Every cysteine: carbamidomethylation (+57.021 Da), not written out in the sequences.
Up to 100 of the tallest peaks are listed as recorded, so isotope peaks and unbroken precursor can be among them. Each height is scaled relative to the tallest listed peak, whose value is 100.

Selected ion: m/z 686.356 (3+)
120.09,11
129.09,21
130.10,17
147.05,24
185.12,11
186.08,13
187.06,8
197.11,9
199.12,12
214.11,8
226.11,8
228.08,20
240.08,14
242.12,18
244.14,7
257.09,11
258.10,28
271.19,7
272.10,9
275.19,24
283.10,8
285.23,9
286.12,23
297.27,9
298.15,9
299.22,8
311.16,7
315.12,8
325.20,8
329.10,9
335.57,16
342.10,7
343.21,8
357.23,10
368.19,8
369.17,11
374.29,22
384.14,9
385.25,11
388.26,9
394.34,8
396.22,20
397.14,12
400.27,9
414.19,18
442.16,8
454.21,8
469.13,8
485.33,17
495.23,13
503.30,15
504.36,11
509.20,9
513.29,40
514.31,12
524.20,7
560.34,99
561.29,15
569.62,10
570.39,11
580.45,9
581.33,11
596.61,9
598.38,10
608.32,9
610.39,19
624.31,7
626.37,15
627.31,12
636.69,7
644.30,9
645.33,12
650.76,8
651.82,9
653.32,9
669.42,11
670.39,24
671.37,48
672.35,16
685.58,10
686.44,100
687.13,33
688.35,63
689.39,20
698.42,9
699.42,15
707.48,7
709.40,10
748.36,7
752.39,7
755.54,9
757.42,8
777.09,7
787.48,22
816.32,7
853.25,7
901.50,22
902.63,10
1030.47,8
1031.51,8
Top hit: GALGDVLGSLGSENVQGEVQK [99%]
Mods: none; Formula: C86H145N25O33; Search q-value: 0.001; Order taken from the database: G1-A2, G4-D5, G8-S9, L10-S12, V15-Q16
Annotation:
* 560.34 = y5
* 671.37 = y6-NH3
* 513.29 = b6
* 147.05 = y1
* 275.19 = y2
* 670.39 = y6-H2O
* 901.50 = y8
* 787.48 = y7
* 374.29 = y3
* 129.09 = b2
* 396.22 = b5-H2O
* 242.12 = b3
* 414.19 = b5
* 485.33 = y4-H2O or a6
* 672.35 = y6-NH3 M+1
* 503.30 = y4
* 626.37 = b7
* 561.29 = y5 M+1
* 495.23 = b6-H2O
* 902.63 = y8 M+1
* 357.23 = y3-NH3
* 598.38 = a7
* 644.30 = y12++
* 608.32 = b7-H2O
* 1030.47 = y9
* 752.39 = b9-H2O
* 271.19 = a4
* 707.48 = y14-H2O++

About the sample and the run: The study covers Rhizobium sp. Leaf68 and Sphingomonas sp. Leaf257. Enzymatic digestion was performed using trypsin. Fragmentation was carried out by HCD, with Orbitrap Fusion as the instrument. Fragment tolerance: 0.5 m/z.